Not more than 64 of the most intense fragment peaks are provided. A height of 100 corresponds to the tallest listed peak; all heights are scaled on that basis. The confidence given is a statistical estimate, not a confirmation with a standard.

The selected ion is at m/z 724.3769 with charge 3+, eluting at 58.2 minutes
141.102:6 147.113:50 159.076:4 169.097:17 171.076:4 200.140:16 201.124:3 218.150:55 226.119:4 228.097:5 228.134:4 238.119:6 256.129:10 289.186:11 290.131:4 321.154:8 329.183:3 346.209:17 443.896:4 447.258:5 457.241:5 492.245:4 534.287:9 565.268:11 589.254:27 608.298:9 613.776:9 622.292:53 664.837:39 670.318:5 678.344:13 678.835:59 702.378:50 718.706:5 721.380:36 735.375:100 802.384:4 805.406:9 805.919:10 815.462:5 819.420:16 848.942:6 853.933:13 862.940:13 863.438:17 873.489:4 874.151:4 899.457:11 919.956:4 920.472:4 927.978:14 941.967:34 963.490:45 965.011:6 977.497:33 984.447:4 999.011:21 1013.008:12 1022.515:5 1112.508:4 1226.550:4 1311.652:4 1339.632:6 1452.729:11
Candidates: {"MWRDGRGAAQNIIPASTGAAK": 0.99}
Modifications: none
Calculated monoisotopic mass: 2170.1066 Da
Mass error: +1.1 ppm
Intensity explained: 72%
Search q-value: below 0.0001
Measured neutral mass: 2170.109 Da
Order not shown by the fragments: M1-D4, G5-R6, G7-Q10, P14-A15
Fragment ions: 735.375 (b13 2+); 678.835 (b12 2+); 218.150 (y2); 622.292 (b11 2+); 702.378 (y8); 147.113 (y1); 941.967 (b18 2+); 977.497 (b19 2+); 589.254 (b4); 346.209 (y4); 169.097 (internal-PA); 863.438 (b16 2+ M+1); 819.420 (b15 2+); 200.140 (y2-H2O); 862.940 (b16 2+); 853.933 (b16-H2O 2+); 1013.008 (b20 2+); 565.268 (b10 2+); 1452.729 (b13-NH3); 289.186 (y3); 256.129 (internal-PAS); 613.776 (b11-NH3 2+); 534.287 (y6); 238.119 (internal-PAS-H2O); 1339.632 (b12-NH3); 141.102 (internal-PA-CO); 815.462 (y9); 447.258 (y5); 670.318 (b12-NH3 2+); 718.706 (precursor-NH3 3+); 1112.508 (b10-NH3); 1226.550 (b11-NH3); 984.447 (b9-NH3); 228.134 (internal-NI); 159.076 (internal-AS); 290.131 (a2); 802.384 (b6); 201.124 (y2-NH3); 329.183 (y4-NH3)

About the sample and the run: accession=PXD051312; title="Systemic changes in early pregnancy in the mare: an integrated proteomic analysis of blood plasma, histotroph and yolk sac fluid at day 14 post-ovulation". Source organism: Equus caballus. The proteins were cleaved with trypsin. Fragmentation type: HCD.